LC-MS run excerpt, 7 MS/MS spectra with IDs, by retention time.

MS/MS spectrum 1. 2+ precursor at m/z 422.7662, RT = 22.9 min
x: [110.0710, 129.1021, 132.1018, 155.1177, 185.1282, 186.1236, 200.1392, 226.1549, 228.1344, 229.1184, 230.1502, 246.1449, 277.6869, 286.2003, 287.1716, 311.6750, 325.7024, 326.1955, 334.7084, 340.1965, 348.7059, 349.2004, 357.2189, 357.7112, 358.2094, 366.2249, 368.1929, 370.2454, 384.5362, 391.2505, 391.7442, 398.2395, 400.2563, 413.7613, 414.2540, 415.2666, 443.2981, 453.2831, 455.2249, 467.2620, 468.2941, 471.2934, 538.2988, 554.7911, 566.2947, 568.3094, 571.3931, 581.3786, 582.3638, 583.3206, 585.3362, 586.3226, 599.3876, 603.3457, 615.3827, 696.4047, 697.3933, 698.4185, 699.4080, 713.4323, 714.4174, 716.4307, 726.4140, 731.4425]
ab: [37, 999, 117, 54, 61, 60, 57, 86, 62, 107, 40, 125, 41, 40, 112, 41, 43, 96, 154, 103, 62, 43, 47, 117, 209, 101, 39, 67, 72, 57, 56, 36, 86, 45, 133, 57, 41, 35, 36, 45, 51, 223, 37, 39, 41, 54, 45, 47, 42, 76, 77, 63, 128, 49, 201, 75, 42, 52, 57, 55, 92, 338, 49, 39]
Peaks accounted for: 716.4307 (y7); 358.2094 (internal TGKA); 615.3827 (y6); 414.2540 (precursor-17^2); 599.3876 (b6); 246.1449 (y2); 132.1018 (y1); 287.1716 (b3); 229.1184 (y2-17); 696.4047 (b7-17); 370.2454 (internal GKAL); 348.7059 (b7-17^2); 228.1344 (y2-18); 699.4080 (y7-17); 415.2666 (b4); 713.4323 (b7); 698.4185 (y7-18); 468.2941 (b5-18); 357.2189 (b7^2); 581.3786 (b6-18); 413.7613 (precursor-18^2); 571.3931 (a6); 582.3638 (b6-17); 230.1502 (b2); 398.2395 (b4-17)
Rank 1: KTGKALNL
Confidence in the match: 95%
Other contenders: none in contention
Molecular formula: C37H69N11O11
Bond coverage: 6 of 7
Source protein: Collagen alpha-3(VI) chain (COL6A3, P12111)
Protein's organism: Homo sapiens
Observed mass: 843.518 Da

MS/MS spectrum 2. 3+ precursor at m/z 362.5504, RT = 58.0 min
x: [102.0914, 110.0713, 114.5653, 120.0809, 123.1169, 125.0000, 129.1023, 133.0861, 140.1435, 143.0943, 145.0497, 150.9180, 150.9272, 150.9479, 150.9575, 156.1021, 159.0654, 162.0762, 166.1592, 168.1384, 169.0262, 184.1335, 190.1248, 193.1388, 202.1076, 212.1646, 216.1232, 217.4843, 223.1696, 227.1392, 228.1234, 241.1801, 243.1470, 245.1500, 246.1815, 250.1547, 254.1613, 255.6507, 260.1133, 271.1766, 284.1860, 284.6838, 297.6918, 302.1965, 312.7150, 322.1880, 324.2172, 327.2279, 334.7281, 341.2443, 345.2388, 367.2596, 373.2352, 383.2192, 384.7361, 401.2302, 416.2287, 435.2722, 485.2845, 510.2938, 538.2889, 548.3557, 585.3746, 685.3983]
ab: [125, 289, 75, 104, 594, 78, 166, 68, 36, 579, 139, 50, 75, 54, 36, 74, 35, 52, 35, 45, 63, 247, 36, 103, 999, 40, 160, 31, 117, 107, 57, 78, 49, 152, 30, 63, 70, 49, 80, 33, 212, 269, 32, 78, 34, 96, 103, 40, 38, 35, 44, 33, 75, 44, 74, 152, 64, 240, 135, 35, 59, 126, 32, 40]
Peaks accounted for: 110.0713 (imm(H)); 435.2722 (y3); 401.2302 (b3); 548.3557 (y4); 120.0809 (imm(F)); 373.2352 (a3); 254.1613 (b2); 538.2889 (b4); 383.2192 (b3-18); 510.2938 (a4); 271.1766 (y2-17)
Rank 1: RPFHLFRL
Confidence in the match: 95%
Other contenders: none in contention
Molecular formula: C53H80N16O9
Bond coverage: 4 of 7
Source protein: TBC1 domain family member 23 (TBC1D23, Q9NUY8)
Protein's organism: Homo sapiens
Observed mass: 1084.629 Da

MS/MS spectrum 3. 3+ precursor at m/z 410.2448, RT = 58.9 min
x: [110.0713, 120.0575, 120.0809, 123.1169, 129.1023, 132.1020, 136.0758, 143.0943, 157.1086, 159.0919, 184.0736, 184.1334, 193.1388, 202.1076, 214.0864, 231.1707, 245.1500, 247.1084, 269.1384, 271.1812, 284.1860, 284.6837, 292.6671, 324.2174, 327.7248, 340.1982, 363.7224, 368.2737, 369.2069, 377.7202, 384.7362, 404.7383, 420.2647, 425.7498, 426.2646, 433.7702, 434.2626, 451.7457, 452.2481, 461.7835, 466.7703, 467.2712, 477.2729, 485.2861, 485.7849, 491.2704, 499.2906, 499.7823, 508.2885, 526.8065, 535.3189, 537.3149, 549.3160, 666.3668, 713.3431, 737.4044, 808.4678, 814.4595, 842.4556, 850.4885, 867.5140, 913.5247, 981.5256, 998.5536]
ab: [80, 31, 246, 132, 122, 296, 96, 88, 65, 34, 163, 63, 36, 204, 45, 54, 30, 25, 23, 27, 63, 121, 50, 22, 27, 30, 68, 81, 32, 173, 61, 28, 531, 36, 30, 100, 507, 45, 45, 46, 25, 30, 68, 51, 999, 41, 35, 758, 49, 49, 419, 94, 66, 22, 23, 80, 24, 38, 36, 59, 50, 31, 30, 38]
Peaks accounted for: 499.7823 (b9^2); 434.2626 (b8^2); 132.1020 (y1); 377.7202 (b7^2); 737.4044 (b7-17); 549.3160 (b10^2); 850.4885 (b8-17); 231.1707 (y2); 867.5140 (b8); 292.6671 (b5^2); 491.2704 (b9-17^2); 998.5536 (b9); 425.7498 (b8-17^2); 369.2069 (b7-17^2); 981.5256 (b9-17); 666.3668 (b6-17)
Rank 1: RPSSRVALMVL
Confidence in the match: 99%
Other contenders: none in contention
Molecular formula: C53H97N17O14S
Bond coverage: 5 of 10
Source protein: Histone-lysine N-methyltransferase EHMT2 (EHMT2, Q96KQ7)
Protein's organism: Homo sapiens
Observed mass: 1227.713 Da

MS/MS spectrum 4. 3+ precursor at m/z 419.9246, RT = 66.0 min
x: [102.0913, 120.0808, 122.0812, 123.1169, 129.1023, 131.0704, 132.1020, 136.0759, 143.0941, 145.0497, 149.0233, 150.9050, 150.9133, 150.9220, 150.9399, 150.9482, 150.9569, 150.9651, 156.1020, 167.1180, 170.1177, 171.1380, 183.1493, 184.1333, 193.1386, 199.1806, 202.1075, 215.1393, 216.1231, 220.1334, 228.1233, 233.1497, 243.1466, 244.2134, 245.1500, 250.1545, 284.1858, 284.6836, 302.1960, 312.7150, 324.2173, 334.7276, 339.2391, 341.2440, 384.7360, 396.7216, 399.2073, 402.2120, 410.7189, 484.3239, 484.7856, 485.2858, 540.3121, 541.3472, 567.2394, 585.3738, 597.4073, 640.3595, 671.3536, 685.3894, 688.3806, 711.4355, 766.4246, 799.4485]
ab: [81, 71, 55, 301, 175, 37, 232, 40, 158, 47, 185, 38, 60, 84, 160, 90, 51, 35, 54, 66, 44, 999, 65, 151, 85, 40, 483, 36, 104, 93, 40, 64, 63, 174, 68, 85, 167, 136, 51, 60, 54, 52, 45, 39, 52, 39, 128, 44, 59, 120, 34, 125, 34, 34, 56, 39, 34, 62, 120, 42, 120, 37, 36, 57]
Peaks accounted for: 132.1020 (y1); 671.3536 (b6); 233.1497 (y2); 799.4485 (b7); 339.2391 (b3); 215.1393 (y2-18); 540.3121 (b5)
Rank 1: KPLSNMKILTL
Confidence in the match: 90%
Other contenders: none in contention
Molecular formula: C57H104N14O15S
Bond coverage: 6 of 10
Source protein: Poly [ADP-ribose] polymerase 1 (PARP1, P09874)
Protein's organism: Homo sapiens
Observed mass: 1256.752 Da

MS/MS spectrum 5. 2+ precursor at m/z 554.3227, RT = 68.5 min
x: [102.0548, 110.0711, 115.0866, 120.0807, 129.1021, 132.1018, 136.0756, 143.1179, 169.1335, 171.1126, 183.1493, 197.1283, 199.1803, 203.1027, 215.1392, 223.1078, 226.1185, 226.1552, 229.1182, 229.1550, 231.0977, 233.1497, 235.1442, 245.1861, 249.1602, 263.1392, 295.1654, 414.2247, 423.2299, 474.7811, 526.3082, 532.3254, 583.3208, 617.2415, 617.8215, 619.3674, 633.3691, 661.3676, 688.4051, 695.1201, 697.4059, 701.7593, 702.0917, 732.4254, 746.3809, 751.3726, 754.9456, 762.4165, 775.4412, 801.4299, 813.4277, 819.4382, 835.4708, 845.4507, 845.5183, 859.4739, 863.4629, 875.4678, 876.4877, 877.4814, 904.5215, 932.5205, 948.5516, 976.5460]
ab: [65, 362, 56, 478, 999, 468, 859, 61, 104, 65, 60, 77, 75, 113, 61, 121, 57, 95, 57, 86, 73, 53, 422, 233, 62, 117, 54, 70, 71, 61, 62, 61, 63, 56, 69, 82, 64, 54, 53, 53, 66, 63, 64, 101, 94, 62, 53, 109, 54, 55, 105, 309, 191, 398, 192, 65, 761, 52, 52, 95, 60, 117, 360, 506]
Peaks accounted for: 136.0756 (imm(Y)); 863.4629 (b7); 976.5460 (b8); 132.1018 (y1); 235.1442 (a2); 845.4507 (b7-18); 948.5516 (a8); 245.1861 (y2); 835.4708 (a7); 263.1392 (b2); 203.1027 (internal TT); 762.4165 (b6); 732.4254 (y6); 197.1283 (internal TL-18); 231.0977 (internal ET); 423.2299 (b7-18^2); 102.0548 (imm(E)); 633.3691 (a5); 215.1392 (internal TL); 532.3254 (b4); 661.3676 (b5)
Rank 1: VYLRETTLI
Confidence in the match: 99%
Other contenders: none in contention
Molecular formula: C51H86N12O15
Bond coverage: 7 of 8
Source protein: ATP-dependent RNA helicase DHX29 (DHX29, Q7Z478)
Protein's organism: Homo sapiens
Observed mass: 1106.631 Da

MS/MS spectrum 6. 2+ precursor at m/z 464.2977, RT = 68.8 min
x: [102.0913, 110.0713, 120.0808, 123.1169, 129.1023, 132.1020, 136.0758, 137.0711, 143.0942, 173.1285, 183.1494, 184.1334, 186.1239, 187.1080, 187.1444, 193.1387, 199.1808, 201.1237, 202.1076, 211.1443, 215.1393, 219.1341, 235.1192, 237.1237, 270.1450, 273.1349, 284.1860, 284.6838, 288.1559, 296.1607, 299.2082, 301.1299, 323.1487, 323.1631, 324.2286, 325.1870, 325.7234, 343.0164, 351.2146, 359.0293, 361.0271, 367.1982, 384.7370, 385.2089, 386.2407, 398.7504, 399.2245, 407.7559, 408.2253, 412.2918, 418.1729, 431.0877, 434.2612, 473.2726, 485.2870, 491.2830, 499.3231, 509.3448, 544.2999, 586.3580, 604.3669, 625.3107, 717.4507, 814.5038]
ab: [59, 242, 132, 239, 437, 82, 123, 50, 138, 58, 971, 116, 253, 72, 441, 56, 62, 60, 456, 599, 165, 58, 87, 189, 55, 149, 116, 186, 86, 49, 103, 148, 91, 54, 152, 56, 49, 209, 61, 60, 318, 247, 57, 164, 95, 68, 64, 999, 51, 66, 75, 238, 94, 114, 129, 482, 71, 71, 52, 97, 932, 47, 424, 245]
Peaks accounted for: 407.7559 (y8^2); 183.1494 (a2); 604.3669 (y6); 211.1443 (b2); 491.2830 (y5); 717.4507 (y7); 186.1239 (internal GK); 814.5038 (y8); 324.2286 (b3); 473.2726 (y5-18); 299.2082 (internal LGK); 586.3580 (y6-18); 386.2407 (internal LGKS); 434.2612 (y4); 288.1559 (y3-18); 132.1020 (y1); 509.3448 (internal PLLGK); 398.7504 (b8^2); 412.2918 (internal LLGK); 201.1237 (y2-18); 219.1341 (y2)
Rank 1: IPLLGKSSL
Confidence in the match: 99%
Other contenders: none in contention
Molecular formula: C43H78N10O12
Bond coverage: 7 of 8
Source protein: Protein downstream neighbor of Son (DONSON, Q9NYP3)
Protein's organism: Homo sapiens
Observed mass: 926.581 Da

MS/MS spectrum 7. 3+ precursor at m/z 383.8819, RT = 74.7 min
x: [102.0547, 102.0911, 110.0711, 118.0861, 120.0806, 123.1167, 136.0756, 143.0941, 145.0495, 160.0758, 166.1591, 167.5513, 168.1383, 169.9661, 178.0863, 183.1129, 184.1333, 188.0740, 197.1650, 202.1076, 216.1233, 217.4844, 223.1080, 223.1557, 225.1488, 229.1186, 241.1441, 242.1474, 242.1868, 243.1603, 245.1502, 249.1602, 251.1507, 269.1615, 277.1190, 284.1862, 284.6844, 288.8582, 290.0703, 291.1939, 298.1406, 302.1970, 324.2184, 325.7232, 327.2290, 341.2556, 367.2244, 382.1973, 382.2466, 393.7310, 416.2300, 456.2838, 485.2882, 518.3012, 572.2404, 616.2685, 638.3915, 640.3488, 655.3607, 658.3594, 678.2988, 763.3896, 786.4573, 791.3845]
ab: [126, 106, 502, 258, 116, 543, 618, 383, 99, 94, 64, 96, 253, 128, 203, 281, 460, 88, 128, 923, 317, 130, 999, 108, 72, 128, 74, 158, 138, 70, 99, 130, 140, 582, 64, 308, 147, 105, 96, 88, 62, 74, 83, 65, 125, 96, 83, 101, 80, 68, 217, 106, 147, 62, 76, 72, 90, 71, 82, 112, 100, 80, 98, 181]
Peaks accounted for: 223.1080 (a2); 136.0756 (imm(Y)); 269.1615 (y2); 110.0711 (imm(H)); 251.1507 (y2-18); 102.0547 (imm(E)); 120.0806 (imm(F)); 658.3594 (y5); 786.4573 (y6); 382.2466 (y3); 640.3488 (y5-18); 393.7310 (y6^2); 518.3012 (internal LKEF)
Rank 1: SYLKEFIHI
Confidence in the match: 98%
Other contenders: none in contention
Molecular formula: C56H84N12O14
Bond coverage: 4 of 8
Source protein: Actin-related protein 10 (ACTR10, Q9NZ32)
Protein's organism: Homo sapiens
Observed mass: 1148.624 Da

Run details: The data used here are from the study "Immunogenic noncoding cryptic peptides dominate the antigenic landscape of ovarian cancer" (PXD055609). The sample derives from Homo sapiens. Recorded for this sample: clinical group: metastatic ovarian cancer; extract: HLA class I immunopeptidome. The analysis was done without digesting the sample with a protease. Instrument: Orbitrap Eclipse (fragmentation by HCD).